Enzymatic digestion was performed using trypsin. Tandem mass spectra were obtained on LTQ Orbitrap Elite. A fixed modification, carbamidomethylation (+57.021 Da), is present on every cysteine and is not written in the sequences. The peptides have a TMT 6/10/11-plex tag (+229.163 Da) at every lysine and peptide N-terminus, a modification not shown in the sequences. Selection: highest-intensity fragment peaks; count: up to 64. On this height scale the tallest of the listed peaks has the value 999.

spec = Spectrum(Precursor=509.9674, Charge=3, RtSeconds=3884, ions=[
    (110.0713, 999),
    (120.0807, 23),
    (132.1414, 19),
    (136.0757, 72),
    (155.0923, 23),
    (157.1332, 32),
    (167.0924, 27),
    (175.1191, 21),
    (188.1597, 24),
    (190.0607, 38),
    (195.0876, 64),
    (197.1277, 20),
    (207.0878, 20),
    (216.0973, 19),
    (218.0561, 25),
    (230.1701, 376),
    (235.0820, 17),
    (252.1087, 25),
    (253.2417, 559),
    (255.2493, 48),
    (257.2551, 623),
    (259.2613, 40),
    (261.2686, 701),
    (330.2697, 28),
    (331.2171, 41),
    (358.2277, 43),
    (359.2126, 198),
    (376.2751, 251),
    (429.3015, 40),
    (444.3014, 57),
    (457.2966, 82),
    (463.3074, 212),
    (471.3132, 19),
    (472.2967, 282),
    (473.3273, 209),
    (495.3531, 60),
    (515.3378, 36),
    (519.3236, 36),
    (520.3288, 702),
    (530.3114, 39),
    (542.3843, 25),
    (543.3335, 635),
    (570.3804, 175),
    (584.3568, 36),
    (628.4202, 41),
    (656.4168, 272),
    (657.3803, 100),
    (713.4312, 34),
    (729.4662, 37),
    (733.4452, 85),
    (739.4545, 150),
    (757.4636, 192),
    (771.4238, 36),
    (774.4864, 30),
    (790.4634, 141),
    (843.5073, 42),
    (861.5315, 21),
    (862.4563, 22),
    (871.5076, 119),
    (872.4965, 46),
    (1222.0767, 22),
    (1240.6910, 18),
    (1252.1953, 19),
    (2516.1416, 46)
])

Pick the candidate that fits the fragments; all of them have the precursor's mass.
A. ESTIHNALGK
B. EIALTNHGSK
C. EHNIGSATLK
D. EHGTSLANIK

Candidate B. b and y ions matched: 2 for A, 10 for B, 2 for C and 2 for D.

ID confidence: 0.99
Annotation:
376.2751  y1
463.3074  y2
520.3288  y3
771.4238  y5
359.2126  b1
472.2967  b2
543.3335  b3
656.4168  b4
757.4636  b5
871.5076  b6
739.4545  b5-H2O
331.2171  a1
444.3014  a2
515.3378  a3
628.4202  a4
729.4662  a5
843.5073  a6
167.0924  internal-HG-CO
195.0876  internal-HG
216.0973  internal-TN
252.1087  internal-NH
110.0713  H immonium
230.1701  cleaved tag